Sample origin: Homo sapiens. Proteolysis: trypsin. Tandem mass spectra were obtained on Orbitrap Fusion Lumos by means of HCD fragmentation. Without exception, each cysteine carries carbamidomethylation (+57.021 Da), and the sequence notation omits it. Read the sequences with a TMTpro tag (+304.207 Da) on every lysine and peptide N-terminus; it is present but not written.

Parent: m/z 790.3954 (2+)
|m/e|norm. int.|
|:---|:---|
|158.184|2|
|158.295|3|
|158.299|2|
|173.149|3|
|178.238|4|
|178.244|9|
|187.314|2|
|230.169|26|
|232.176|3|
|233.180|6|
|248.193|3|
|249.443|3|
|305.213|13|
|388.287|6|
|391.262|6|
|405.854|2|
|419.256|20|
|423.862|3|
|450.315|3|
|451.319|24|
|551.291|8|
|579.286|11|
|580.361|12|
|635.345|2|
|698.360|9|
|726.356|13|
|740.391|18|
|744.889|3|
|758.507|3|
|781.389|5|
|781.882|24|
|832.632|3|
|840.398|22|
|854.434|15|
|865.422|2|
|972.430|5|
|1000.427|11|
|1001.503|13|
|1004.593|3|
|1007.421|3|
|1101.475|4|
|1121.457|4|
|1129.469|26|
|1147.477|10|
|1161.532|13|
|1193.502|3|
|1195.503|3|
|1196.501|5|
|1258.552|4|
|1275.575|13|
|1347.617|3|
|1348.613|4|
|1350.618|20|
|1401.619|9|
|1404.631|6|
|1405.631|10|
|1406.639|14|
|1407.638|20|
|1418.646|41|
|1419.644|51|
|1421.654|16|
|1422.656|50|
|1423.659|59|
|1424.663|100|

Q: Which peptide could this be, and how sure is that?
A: NCFNCEK (confidence 99%)

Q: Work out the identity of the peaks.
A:
305.213 tag ion
391.262 a1
419.256 b1
451.319 y1
551.291 a2
579.286 b2
580.361 y2
698.360 a3
726.356 b3
740.391 y3
781.389 prec-H2O++
781.882 prec-NH3++
840.398 b4
854.434 y4
972.430 a5
1000.427 b5
1001.503 y5
1101.475 a6
1129.469 b6
1161.532 y6

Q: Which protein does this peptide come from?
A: Dihydropyrimidine dehydrogenase [NADP(+)] (DPYD, Q12882), residues 48 to 54.

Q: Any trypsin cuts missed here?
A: No site was missed.

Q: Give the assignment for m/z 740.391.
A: The peak at m/z 740.391 comes from y3, that is, the last 3 residues (CEK), charge 1+.

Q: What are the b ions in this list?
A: b1, b2, b3, b4, b5 and b6.